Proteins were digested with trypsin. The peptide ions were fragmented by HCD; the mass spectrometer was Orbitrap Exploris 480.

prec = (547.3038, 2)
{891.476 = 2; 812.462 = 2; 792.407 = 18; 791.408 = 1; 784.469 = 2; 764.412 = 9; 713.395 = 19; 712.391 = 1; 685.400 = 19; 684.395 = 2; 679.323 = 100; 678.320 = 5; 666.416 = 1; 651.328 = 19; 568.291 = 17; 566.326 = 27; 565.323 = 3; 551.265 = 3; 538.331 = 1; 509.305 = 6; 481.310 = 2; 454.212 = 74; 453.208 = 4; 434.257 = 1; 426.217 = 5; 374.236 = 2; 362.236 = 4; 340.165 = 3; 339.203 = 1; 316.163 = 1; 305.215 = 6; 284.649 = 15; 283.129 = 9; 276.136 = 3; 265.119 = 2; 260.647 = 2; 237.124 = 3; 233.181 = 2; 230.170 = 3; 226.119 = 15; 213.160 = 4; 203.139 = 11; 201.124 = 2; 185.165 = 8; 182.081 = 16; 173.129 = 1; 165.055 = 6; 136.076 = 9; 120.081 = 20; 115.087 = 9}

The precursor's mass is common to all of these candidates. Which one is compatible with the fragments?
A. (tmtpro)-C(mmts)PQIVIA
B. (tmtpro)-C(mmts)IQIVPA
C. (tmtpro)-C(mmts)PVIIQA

A
Match counts for b and y ions: 6 for A, 1 for B and 2 for C.

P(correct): 0.90
Assignments:
- b_3, 679.323
- b_1, 454.212
- a_3, 651.328
- b_4, 792.407
- int PQ, 226.119
- y_2, 203.139
- a_4, 764.412
- int IV-28, 185.165
- intact tag, 305.215
- a_1, 426.217
- int IV, 213.160
- b_2, 551.265
- b_5, 891.476
- int PQI, 339.203